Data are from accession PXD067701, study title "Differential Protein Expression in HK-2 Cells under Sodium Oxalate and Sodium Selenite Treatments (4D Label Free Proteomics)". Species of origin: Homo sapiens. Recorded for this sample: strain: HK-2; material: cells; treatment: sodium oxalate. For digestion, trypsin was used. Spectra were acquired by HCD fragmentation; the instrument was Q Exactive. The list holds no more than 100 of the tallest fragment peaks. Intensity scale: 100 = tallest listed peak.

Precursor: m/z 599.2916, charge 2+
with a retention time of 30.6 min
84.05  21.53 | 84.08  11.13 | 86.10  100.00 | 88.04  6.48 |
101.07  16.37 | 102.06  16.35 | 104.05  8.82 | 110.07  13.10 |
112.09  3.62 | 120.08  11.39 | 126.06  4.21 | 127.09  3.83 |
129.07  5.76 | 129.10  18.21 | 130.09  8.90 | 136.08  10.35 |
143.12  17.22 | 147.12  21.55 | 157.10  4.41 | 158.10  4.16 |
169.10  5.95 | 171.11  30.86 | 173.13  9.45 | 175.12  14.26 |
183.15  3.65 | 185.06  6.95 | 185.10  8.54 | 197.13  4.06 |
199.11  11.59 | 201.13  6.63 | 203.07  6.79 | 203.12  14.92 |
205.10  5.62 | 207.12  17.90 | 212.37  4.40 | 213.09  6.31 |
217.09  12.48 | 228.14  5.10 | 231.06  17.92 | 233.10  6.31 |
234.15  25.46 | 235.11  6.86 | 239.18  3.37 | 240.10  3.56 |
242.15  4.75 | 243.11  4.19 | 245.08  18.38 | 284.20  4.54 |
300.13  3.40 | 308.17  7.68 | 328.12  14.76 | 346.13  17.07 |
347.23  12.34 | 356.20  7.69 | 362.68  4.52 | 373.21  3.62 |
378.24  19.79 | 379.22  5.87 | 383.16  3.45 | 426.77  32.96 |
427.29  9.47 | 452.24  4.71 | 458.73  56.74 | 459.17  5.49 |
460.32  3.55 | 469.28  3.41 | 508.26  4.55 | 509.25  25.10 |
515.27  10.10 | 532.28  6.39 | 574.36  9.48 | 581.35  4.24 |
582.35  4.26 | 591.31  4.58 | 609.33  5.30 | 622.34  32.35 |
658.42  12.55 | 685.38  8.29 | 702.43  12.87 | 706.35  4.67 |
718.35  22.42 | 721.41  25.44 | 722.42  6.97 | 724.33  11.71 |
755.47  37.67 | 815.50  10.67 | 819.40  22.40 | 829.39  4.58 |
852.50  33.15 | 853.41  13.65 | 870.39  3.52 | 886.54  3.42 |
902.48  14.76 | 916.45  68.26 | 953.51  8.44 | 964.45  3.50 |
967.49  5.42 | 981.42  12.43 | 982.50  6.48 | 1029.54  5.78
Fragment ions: y_1 +R 175.12, y_4 +GNY 509.25, y_5 +I 622.34, y_6 +V 721.41, y_8 +TM 953.51, b_2 +DE 245.08, b_3 +T 346.13, b_3-18 328.12, b_4-18 459.17, a_1 88.04, a_2 217.09, imm E-18 84.05, imm L/I 86.10, imm E 102.06, imm M 104.05, imm R-17 112.09, imm Y 136.08
Candidate peptides: {"DETMVIGNYR": "medium"}